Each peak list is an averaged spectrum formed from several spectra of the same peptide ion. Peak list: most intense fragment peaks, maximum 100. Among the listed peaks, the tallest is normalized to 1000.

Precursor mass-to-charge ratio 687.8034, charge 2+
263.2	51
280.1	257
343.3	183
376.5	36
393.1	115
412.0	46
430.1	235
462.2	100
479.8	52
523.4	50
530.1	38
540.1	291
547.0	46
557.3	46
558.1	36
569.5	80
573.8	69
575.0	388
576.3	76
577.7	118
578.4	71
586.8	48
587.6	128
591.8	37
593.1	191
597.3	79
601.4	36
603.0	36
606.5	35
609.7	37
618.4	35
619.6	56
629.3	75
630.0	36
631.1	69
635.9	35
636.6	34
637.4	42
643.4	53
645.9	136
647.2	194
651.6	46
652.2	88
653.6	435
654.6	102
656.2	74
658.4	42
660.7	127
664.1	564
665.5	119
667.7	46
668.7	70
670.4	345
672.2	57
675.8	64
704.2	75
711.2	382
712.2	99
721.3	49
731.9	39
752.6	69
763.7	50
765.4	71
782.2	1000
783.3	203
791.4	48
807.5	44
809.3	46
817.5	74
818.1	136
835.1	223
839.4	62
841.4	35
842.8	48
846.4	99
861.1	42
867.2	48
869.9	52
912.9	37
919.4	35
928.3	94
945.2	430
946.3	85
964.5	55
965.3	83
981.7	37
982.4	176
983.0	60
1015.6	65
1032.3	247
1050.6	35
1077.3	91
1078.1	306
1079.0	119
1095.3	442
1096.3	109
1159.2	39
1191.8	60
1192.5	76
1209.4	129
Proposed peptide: NDLSYAGNFLNM(+15.99) (very high)
Chemical formula: C59H87N15O21S | Calculated monoisotopic mass: 1373.5922 Da | Explained intensity: 54% | Cleavages seen: 9 of 11 | Protein match: Citrate synthase (gltA, P0ABH7) | Protein positions: 190-201 | Taxon: Escherichia coli
Annotated peaks:
- y2, 280.1
- y3, 393.1
- y4, 540.1
- y6, 711.2
- y7, 782.2
- y8, 945.2
- y9, 1032.3
- b4, 430.1
- b5, 593.1
- b6, 664.1
- b7, 721.3
- b8, 835.1
- b9, 982.4
- b10, 1095.3
- b11, 1209.4
- y8-NH3, 928.3
- b4-H2O, 412.0
- b5-H2O, 575.0
- b6-NH3, 647.2
- b7-NH3, 704.2
- b8-NH3, 818.1
- b9-NH3, 965.3
- b10-H2O, 1077.3
- y6 13C, 712.2
- y7 13C, 783.3
- y8 13C, 946.3
- b10 13C, 1096.3

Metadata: Organism: Escherichia coli. MS/MS fragmentation: CID. The fragment scans are low resolution (about ±0.5 m/z).